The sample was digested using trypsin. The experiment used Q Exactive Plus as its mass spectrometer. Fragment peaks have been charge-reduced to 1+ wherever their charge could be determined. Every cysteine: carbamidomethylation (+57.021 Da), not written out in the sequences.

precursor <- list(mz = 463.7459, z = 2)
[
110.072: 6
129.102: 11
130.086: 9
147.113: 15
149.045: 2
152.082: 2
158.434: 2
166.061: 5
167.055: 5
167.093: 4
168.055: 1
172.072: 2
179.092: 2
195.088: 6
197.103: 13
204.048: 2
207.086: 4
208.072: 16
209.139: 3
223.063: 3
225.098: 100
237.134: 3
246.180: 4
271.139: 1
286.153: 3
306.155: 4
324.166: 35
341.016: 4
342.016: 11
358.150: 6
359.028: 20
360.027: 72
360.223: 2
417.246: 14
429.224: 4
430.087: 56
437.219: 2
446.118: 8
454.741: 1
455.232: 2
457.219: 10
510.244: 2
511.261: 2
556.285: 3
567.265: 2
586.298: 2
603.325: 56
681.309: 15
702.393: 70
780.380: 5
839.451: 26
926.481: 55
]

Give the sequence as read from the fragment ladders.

The precursor, m/z 463.7459 with charge state 2+, has neutral mass 925.477 Da.

Take water plus a proton (19.018) as the start and read the y series from the C-terminus:
y1 147.113: +128.095 = K
y2 246.180: +99.067 = V
y3 360.223: +114.043 = N
y4 417.246: +57.023 = G
y5 603.325: +186.079 = W
y6 702.393: +99.068 = V
y7 839.451: +137.058 = H
Subtracting the last y ion from MH+: 87.03 = S

We read the b series from the N-terminus, starting from a proton (1.007):
b2 225.098: +224.091 = a mass that would fit H + S
b3 324.166: +99.068 = V
b4 510.244: +186.078 = W
b5 567.265: +57.021 = G
b6 681.309: +114.044 = N
b7 780.380: +99.071 = V
Delta (MH+ - H2O - last b): 128.09 = K

The match is SHVWGNVK (calculated mass 925.477 Da).

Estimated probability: 0.99
Ion assignments: 147.11 -> y1, 246.18 -> y2, 360.22 -> y3, 417.25 -> y4, 603.33 -> y5, 702.39 -> y6, 839.45 -> y7, 225.10 -> b2, 324.17 -> b3, 510.24 -> b4, 567.27 -> b5, 681.31 -> b6, 780.38 -> b7, 129.10 -> y1-H2O, 130.09 -> y1-NH3, 586.30 -> y5-NH3, 207.09 -> b2-H2O, 306.16 -> b3-H2O, 197.10 -> a2, 454.74 -> prec-H2O²⁺, 455.23 -> prec-NH3²⁺, 926.48 -> prec, 172.07 -> int(GN), 209.14 -> int(HV-CO), 237.13 -> int(HV), 271.14 -> int(GNV), 286.15 -> int(VW), 358.15 -> int(WGN), 457.22 -> int(VWGN), 110.07 -> imm(H)